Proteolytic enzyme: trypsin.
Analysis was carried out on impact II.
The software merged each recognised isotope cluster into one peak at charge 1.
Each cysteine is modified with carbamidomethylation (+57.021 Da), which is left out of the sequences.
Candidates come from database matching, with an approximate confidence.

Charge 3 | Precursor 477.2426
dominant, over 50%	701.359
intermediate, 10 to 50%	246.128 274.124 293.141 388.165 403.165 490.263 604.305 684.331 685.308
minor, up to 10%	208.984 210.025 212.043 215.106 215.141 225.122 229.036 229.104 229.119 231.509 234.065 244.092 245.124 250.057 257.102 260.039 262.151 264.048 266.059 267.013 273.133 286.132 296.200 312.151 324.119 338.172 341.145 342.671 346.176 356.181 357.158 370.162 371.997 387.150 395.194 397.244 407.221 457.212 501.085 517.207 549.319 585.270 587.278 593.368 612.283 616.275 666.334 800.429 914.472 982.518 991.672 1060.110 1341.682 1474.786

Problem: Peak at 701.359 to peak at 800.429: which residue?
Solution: It works out to 99.070, which fits valine (V) (residue mass 99.068).

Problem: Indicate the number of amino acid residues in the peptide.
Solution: It has 12 residues.

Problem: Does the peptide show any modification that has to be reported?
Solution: None to report.

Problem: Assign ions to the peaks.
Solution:
262.151,y2 +SR
490.263,y4 +EV
604.305,y5 +N
701.359,y6 +P
800.429,y7 +V
914.472,y8 +N
403.165,b3 +EIC
245.124,y2-NH3
587.278,y5-NH3
684.331,y6-NH3
342.671,y6-NH3++
225.122,b2-H2O
612.283,b5-H2O
215.141,a2
229.119,internal EV
244.092,internal NE
246.128,internal IC-CO
274.124,internal IC
341.145,internal PNE
388.165,internal CLN

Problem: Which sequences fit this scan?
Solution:
* EICLNVPNEVSR	0.99

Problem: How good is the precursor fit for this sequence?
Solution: Computed m/z 477.2416, giving +2.0 ppm error.

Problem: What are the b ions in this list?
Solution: b3.